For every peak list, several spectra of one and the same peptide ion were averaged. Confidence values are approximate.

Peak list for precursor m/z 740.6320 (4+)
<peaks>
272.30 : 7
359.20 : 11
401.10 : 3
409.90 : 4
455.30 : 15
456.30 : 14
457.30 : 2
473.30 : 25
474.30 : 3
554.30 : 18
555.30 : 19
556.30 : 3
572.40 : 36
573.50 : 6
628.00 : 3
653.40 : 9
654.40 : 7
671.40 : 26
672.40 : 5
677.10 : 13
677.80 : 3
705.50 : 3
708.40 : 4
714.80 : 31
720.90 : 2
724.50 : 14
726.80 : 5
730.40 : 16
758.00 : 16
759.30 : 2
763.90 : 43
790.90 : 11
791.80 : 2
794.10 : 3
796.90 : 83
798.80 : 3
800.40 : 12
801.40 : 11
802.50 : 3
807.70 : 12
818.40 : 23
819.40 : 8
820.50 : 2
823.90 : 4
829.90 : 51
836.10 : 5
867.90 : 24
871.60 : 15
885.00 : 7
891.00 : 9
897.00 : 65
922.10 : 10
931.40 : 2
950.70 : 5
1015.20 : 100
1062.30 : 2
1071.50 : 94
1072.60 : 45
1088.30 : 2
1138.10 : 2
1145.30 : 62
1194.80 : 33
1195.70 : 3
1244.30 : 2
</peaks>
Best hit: VIRADTYFDNYRVGATGEIFVVNSPR - almost certain
Modifications: none
Chemical formula: C133H203N37O40
Monoisotopic mass: 2958.4988 Da
Backbone bonds with an ion: 14 of 25
Protein: Vitellogenin-2 (VTG2, P02845)
Organism: Gallus gallus
Order taken from the database: V1-D5, T6-R12, P25-R26
Assignments:
<peaks>
272.30 : 7 "y2"
359.20 : 11 "y3"
401.10 : 3 "?"
409.90 : 4 "y7^2"
455.30 : 15 "y4-H2O"
456.30 : 14 "?"
457.30 : 2 "?"
473.30 : 25 "y4"
474.30 : 3 "y4 13C"
554.30 : 18 "y5-H2O"
555.30 : 19 "b5"
556.30 : 3 "b5 13C"
572.40 : 36 "y5"
573.50 : 6 "y5 13C"
628.00 : 3 "?"
653.40 : 9 "y6-H2O"
654.40 : 7 "?"
671.40 : 26 "y6"
672.40 : 5 "y6 13C"
677.10 : 13 "b18^3"
677.80 : 3 "?"
705.50 : 3 "?"
708.40 : 4 "?"
714.80 : 31 "b19^3 or y19^3"
720.90 : 2 "?"
724.50 : 14 "?"
726.80 : 5 "?"
730.40 : 16 "?"
758.00 : 16 "b12^2"
759.30 : 2 "?"
763.90 : 43 "b20^3"
790.90 : 11 "?"
791.80 : 2 "?"
794.10 : 3 "?"
796.90 : 83 "b21^3"
798.80 : 3 "?"
800.40 : 12 "y7-H2O"
801.40 : 11 "?"
802.50 : 3 "?"
807.70 : 12 "b13^2"
818.40 : 23 "y7"
819.40 : 8 "?"
820.50 : 2 "?"
823.90 : 4 "?"
829.90 : 51 "b22^3"
836.10 : 5 "b14^2"
867.90 : 24 "b23^3"
871.60 : 15 "b15^2"
885.00 : 7 "?"
891.00 : 9 "?"
897.00 : 65 "b24^3"
922.10 : 10 "b16^2"
931.40 : 2 "?"
950.70 : 5 "b17^2"
1015.20 : 100 "b18^2"
1062.30 : 2 "?"
1071.50 : 94 "b19^2 or y19^2"
1072.60 : 45 "?"
1088.30 : 2 "?"
1138.10 : 2 "?"
1145.30 : 62 "b20^2"
1194.80 : 33 "b21^2"
1195.70 : 3 "?"
1244.30 : 2 "b22^2"
</peaks>

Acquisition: Biological source: Gallus gallus. Fragmentation was done with CID. Fragment tolerance: 0.5 m/z.